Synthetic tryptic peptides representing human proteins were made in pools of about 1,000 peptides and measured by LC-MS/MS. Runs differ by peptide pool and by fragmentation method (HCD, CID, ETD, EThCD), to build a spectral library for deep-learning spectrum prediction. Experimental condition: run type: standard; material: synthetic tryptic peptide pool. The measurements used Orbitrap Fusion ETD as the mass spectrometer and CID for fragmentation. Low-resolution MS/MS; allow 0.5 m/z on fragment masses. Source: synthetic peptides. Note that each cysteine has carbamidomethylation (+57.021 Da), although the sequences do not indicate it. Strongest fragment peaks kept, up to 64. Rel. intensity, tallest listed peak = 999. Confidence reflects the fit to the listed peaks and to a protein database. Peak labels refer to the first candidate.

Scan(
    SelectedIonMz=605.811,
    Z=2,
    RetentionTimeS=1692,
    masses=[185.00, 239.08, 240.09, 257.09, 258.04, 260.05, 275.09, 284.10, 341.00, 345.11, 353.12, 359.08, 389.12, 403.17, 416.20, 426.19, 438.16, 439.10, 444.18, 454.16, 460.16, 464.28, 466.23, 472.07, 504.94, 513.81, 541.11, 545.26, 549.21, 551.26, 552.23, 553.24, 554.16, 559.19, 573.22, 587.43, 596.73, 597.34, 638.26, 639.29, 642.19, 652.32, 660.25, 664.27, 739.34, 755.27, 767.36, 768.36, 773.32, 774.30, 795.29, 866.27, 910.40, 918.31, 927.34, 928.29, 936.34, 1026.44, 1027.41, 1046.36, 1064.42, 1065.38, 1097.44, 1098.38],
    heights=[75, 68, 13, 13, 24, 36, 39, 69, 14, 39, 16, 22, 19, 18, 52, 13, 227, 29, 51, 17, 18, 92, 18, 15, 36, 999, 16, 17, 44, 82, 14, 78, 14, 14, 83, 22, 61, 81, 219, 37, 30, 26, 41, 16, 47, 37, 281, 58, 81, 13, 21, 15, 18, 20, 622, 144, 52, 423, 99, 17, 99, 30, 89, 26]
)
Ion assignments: y2 = 275.09, y3 = 438.16, y4 = 551.26, y5 = 638.26, y6 = 767.36, y7 = 927.34, y7++ = 464.28, y8 = 1026.44, y8++ = 513.81, y9 = 1097.44, y9++ = 549.21, b2 = 185.00, b3 = 284.10, b4 = 444.18, b5 = 573.22, b6 = 660.25, b7 = 773.32, b8 = 936.34, b9 = 1064.42, y2-NH3 = 258.04, b6-H2O = 642.19, b7-H2O = 755.27, a4 = 416.20, precursor-H2O++ = 596.73, y3 isotope = 439.10, y4 isotope = 552.23, y5 isotope = 639.29, y6 isotope = 768.36, b7 isotope = 774.30, y7 isotope = 928.29, y8 isotope = 1027.41, b9 isotope = 1065.38, y9 isotope = 1098.38
Call: IAVCESIYQK
Confidence: 99%
Mods: only the fixed ones
Molecular formula: C53H87N13O17S
Calculated mass: 1209.6064 Da
Explained intensity: 84%
Bonds covered: 9 of 9
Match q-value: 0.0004
Stretches of unproven order: none